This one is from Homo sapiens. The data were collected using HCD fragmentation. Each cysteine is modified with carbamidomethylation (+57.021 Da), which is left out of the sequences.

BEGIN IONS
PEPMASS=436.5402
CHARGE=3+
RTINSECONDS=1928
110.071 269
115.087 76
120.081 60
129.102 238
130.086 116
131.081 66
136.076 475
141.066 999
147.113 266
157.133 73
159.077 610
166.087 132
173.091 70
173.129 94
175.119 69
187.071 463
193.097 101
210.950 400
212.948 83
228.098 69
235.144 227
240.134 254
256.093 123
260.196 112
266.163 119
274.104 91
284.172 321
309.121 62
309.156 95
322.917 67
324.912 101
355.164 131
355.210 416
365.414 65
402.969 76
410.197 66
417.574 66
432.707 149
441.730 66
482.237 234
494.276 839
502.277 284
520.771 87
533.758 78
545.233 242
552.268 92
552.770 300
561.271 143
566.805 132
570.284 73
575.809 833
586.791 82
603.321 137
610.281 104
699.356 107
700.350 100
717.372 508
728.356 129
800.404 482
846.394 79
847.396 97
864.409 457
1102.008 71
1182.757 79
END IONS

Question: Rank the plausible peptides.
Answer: ADGTVM[Oxidation]NTFAHK (prob. 99%)

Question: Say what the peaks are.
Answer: [(147.113, "y1+ +K"), (284.172, "y2+ +H"), (355.210, "y3+ +A"), (502.277, "y4+ +F"), (603.321, "y5+ +T"), (717.372, "y6+ +N"), (864.409, "y7+ +M[Oxidation]"), (432.707, "y7++"), (482.237, "y8++ +V"), (561.271, "y10++ +GT"), (187.071, "b2+ +AD"), (129.102, "y1-H2O+"), (130.086, "y1-NH3+"), (266.163, "y2-H2O+"), (699.356, "y6-H2O+"), (700.350, "y6-NH3+"), (800.404, "y7-CH4SO+"), (846.394, "y7-H2O+"), (552.268, "y10-H2O++"), (552.770, "y10-NH3++"), (610.281, "y11-NH3++"), (159.077, "a2+"), (256.093, "internal DGT-H2O"), (274.104, "internal DGT"), (110.071, "Imm-H"), (120.081, "Imm-F")]

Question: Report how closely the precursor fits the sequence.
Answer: The theoretical value, m/z 436.5398, yields a relative error of +0.9 ppm.

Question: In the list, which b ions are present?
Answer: b2.

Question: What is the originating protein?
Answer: Heat shock protein beta-7 (HSPB7, Q9UBY9), residues 114 to 125.

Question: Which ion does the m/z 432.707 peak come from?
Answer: That peak, m/z 432.707, is y7++: the last 7 residues (MNTFAHK), charge 2+.